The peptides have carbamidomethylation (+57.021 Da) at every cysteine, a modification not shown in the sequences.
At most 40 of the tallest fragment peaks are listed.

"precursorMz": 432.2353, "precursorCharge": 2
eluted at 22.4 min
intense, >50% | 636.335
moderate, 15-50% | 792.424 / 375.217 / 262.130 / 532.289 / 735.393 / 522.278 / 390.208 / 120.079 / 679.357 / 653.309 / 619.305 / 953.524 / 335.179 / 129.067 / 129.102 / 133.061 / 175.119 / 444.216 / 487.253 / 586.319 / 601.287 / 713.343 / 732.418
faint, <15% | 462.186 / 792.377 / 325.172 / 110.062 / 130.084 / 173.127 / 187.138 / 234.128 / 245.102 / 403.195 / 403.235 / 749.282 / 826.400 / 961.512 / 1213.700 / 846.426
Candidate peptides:
1. AGVNFIDK (prob. 0.95)
Calculated mass: 862.4549 Da | Bonds covered: 4 of 7 | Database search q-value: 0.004 | From protein: Uncharacterized protein LOC109053368 (LOC109053368, A0A9Q9V020) | Location: 273-280 | Protein's organism: Cyprinus carpio | Observed mass: 862.456 Da | Stretches of unproven order: N4-F5, I6-K8
Peaks accounted for:
  375.217 y3
  636.335 y5
  735.393 y6
  792.424 y7
  129.067 b2
  129.102 y1-H2O
  130.084 y1-NH3
  619.305 y5-NH3
  120.079 Imm-F

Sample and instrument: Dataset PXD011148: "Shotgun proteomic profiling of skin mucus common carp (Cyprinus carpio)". The sample material stems from Cyprinus carpio. The sample: material: skin mucus; treatment: non-exposed control; group: non-exposed control. Protease: trypsin. Instrument | TripleTOF 5600.